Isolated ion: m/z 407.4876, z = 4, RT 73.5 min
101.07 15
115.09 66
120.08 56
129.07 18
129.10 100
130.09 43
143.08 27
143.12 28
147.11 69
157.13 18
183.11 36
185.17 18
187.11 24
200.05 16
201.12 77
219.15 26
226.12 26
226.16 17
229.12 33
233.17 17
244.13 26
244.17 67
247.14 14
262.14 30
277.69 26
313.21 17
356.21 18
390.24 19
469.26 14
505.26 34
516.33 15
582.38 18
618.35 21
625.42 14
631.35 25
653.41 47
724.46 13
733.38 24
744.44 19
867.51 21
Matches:
* AAGAARIIAVDIN[Deamidated]KDK (confidence 99%)
PTMs: deamidation on N13 | Theoretical neutral mass: 1625.9101 Da | Error: +6.9 ppm | Cleavages seen: 8 of 15 | Precursor neutral mass: 1625.921 Da | Residues the ladder does not order: G3-I8, A9-V10
What each peak is:
m/z 129.10: y1-18
m/z 147.11: y1
m/z 115.09: a2
m/z 130.09: y1-17
m/z 505.26: y4
m/z 262.14: y2
m/z 143.08: b2
m/z 244.13: y2-18
m/z 187.11: y3-17(2+)
m/z 733.38: y6
m/z 618.35: y5
m/z 390.24: y3
m/z 356.21: int(GAAR)
m/z 724.46: b8

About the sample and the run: This one is from Homo sapiens. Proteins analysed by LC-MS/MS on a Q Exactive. Experimental condition: method: Q Exactive, LC-MS/MS. Proteolysis was carried out with trypsin. MS/MS fragmentation: HCD.